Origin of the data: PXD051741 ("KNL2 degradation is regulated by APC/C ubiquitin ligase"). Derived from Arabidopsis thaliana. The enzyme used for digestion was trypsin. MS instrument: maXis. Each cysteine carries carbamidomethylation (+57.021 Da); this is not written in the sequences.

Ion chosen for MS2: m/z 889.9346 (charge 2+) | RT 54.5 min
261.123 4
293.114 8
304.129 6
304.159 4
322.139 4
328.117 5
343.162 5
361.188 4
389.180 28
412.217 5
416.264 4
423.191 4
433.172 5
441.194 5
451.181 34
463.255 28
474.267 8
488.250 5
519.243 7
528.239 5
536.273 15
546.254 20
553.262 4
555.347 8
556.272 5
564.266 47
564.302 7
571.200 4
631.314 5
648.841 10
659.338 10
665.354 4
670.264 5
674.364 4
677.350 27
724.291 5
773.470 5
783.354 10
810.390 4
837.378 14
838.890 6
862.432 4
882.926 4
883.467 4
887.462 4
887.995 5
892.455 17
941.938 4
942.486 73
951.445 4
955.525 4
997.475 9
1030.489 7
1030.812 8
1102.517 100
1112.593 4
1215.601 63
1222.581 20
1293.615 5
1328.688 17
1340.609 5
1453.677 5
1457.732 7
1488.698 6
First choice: GTYEIICPEEIGLER - 0.99
Modifications: only the fixed ones | Share of listed intensity explained: 60% | Backbone bonds with an ion: 7 of 14 | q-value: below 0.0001
Ions assigned:
1102.517: y9
942.486: y8
1215.601: y10
564.266: b5
451.181: b4
677.350: b6
546.254: b5-H2O
1328.688: y11
536.273: a5
837.378: b7
659.338: b6-H2O
293.114: internal YE
474.267: y4
1457.732: y12
304.129: b3-H2O
433.172: b4-H2O
322.139: b3
304.159: y2